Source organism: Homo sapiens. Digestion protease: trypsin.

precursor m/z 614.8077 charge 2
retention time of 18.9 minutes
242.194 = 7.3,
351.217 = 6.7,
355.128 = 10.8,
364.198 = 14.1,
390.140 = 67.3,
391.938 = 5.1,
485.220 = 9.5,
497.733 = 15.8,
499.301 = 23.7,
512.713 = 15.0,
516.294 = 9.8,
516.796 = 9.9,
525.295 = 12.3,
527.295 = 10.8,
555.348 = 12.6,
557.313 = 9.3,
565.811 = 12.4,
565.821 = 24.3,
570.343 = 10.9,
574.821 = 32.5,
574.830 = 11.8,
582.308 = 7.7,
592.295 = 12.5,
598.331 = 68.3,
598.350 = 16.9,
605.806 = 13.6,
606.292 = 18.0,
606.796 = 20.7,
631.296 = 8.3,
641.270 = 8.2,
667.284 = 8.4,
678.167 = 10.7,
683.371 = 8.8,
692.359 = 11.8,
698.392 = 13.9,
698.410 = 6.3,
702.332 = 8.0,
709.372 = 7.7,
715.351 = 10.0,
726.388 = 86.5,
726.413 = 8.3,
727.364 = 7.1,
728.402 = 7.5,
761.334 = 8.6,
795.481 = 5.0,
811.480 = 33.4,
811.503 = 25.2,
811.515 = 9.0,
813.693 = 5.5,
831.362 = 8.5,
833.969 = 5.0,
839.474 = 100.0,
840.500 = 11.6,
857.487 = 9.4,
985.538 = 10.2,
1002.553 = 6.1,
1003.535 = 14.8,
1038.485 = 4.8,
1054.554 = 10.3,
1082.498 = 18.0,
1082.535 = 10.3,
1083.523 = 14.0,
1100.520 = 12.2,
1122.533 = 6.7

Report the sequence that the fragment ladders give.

The uncharged mass of the precursor at m/z 614.8077 (2+) is 1227.601 Da.

From the C-terminus, the y series, with water plus one proton (19.018) as its origin:
y? 390.140: +371.122 = an open gap
y? 631.296: +241.156 = a mass that would fit L/I + Q
y? 702.332: +71.036 = A
y? 831.362: +129.030 = E
From: last y ion; to: whole peptide (MH+); difference: 397.25 = an open gap

b ladder, read from the N-terminal end, beginning with a proton (1.007):
b? 527.295: +526.288 = an open gap
b? 598.331: +71.036 = A
b? 726.388: +128.057 = Q
b? 839.474: +113.086 = L/I
b? 1082.498: +243.024 = Y(+79.97)
The gap from the last b ion to the whole peptide (MH+, less water) is 128.10, which corresponds to K

So far the sequence reads [gap 397.25]EAQLY(+79.97)K, with masses in place of the unread parts. I and L are not distinguished.

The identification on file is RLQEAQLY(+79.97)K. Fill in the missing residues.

RLQ weighs 397.244, for the gap of 397.25.
Calculated mass 1227.601 Da; observed 1227.601 Da.

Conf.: 0.99
Annotation: y2 (390.140) | y4 (631.296) | y5 (702.332) | y6 (831.362) | b4 (527.295) | b5 (598.331) | b6 (726.388) | b7 (839.474) | b8 (1082.498) | b6-NH3 (709.372) | a2 (242.194) | a4 (499.301) | a6 (698.392) | a7 (811.480) | prec-H3PO4++ (565.821) | prec-H2O++ (605.806) | prec-NH3++ (606.292) | prec-NH3++ iso1 (606.796)